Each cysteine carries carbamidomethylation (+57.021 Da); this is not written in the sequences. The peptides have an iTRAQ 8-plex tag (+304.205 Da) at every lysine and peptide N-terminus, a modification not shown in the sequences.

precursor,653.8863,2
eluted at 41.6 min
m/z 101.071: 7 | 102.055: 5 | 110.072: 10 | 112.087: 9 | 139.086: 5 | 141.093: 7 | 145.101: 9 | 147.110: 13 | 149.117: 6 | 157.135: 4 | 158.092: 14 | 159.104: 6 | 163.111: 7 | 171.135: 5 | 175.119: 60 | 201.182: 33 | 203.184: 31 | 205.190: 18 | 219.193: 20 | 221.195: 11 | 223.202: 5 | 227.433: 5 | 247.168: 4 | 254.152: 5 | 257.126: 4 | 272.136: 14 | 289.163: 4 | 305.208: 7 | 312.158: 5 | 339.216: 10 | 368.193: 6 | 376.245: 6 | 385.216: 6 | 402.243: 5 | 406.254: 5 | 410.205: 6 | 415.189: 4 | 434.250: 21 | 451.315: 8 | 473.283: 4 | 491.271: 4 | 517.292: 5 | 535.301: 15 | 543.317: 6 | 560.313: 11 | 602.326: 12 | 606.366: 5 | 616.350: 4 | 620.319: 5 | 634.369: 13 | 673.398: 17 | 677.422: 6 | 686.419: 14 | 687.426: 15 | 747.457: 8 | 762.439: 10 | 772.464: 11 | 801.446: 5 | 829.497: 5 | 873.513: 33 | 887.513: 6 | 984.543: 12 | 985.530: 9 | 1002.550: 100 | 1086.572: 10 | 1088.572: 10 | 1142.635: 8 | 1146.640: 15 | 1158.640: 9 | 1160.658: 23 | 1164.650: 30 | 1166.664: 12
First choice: ETVLSALNR
Posterior probability: 99%
Modifications: only the fixed ones
Chemical formula: C49[13C]7H99N16[15N]O18
Calculated monoisotopic mass: 1305.7559 Da
Share of listed intensity explained: 31%
Bonds covered: 8 of 8
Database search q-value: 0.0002
Explained peaks: {"imm. E": 102.055, "imm. R-NH3": 112.087, "y1-NH3+": 158.092, "y1+": 175.119, "y2-NH3+": 272.136, "y2+": 289.163, "y3-NH3+": 385.216, "y3+": 402.243, "a1+": 406.254, "b1+": 434.250, "y4+": 473.283, "b2-H2O+": 517.292, "b2+": 535.301, "y5+": 560.313, "b3+": 634.369, "y6+": 673.398, "b4+": 747.457, "y7+": 772.464, "y8+": 873.513, "b6-H2O+": 887.513}

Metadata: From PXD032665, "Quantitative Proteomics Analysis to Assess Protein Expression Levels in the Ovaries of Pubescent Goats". Sampled organism(s): Capra hircus. Sample conditions: strain: Anhui white goat; material: ovary; itraq mix: prepubertal and pubertal ovaries. The proteins had been digested by trypsin. Tandem mass spectra were obtained on Q Exactive HF.